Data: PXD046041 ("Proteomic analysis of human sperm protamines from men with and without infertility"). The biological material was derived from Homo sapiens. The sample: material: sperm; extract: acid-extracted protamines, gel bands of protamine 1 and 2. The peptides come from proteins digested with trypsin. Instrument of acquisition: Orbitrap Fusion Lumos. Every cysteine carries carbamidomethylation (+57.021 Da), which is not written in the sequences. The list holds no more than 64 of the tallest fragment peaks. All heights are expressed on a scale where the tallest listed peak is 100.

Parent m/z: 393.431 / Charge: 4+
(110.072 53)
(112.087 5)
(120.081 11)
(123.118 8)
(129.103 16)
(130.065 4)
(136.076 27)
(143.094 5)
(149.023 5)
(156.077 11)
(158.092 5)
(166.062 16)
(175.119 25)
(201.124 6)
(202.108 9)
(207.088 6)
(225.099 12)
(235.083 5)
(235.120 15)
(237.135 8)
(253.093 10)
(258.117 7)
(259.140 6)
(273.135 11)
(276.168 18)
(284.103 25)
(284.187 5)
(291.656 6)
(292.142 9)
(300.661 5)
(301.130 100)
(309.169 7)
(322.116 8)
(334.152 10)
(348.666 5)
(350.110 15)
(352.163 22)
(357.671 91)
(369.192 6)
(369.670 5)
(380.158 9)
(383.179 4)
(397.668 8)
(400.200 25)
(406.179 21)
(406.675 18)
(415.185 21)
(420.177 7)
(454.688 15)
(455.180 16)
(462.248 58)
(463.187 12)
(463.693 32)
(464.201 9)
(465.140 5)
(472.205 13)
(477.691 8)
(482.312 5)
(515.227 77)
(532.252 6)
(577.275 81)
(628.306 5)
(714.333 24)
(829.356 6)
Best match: YHVDINDHDWTR
Conf.: very strong, 99%
Calculated monoisotopic mass: 1569.6961 Da
Organism: Homo sapiens
Order not shown by the fragments: Y1-H2
Fragment ions:
175.119 y1+
276.168 y2+
462.248 y3+
577.275 y4+
714.333 y5+
357.671 y5++
829.356 y6+
415.185 y6++
472.205 y7++
301.130 b2+
400.200 b3+
515.227 b4+
258.117 b4++
628.306 b5+
158.092 y1-NH3+
259.140 y2-NH3+
348.666 y5-H2O++
406.179 y6-H2O++
406.675 y6-NH3++
463.693 y7-NH3++
273.135 a2+
225.099 int. DH-CO
237.135 int. HV
253.093 int. DH
352.163 int. HVD
110.072 imm H
112.087 imm R-NH3
136.076 imm Y